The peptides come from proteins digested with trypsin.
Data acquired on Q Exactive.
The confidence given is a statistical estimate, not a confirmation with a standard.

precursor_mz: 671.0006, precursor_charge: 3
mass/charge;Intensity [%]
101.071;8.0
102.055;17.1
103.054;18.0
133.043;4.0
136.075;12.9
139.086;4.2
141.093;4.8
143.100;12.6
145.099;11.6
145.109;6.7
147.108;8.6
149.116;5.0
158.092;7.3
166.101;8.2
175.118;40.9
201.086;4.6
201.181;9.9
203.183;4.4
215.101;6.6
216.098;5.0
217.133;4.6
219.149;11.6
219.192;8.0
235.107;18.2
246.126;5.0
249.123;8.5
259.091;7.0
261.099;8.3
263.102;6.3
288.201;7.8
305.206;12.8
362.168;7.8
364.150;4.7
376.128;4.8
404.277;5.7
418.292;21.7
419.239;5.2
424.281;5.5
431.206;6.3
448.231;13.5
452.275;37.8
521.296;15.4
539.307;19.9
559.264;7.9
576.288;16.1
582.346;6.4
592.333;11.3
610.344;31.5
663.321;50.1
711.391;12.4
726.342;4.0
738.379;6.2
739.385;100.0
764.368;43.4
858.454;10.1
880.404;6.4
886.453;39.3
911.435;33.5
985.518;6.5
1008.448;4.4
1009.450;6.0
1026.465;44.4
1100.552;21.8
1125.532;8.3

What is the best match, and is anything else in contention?
(+304.21)-FSAEFVDFTSQC(+57.02)LR
Estimated confidence: 99%
Other contenders: none found

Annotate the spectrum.
175.118 is y_1, 288.201 is y_2, 448.231 is y_3, 576.288 is y_4, 663.321 is y_5, 764.368 is y_6, 911.435 is y_7, 1026.465 is y_8, 1125.532 is y_9, 452.275 is b_1, 539.307 is b_2, 610.344 is b_3, 739.385 is b_4, 886.453 is b_5, 985.518 is b_6, 1100.552 is b_7, 158.092 is y_1-NH3, 431.206 is y_3-NH3, 559.264 is y_4-NH3, 1008.448 is y_8-H2O, 1009.450 is y_8-NH3, 521.296 is b_2-H2O, 592.333 is b_3-H2O, 424.281 is a_1, 582.346 is a_3, 711.391 is a_4, 201.086 is int AE, 215.101 is int VD, 216.098 is int SQ, 235.107 is int DF-CO, 249.123 is int FT, 263.102 is int DF, 362.168 is int FVD, 364.150 is int DFT, 376.128 is int SQC(+57.02), 101.071 is imm(Q), 102.055 is imm(E), 133.043 is imm(C(cam))

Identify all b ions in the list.
b1, b2, b3, b4, b5, b6 and b7.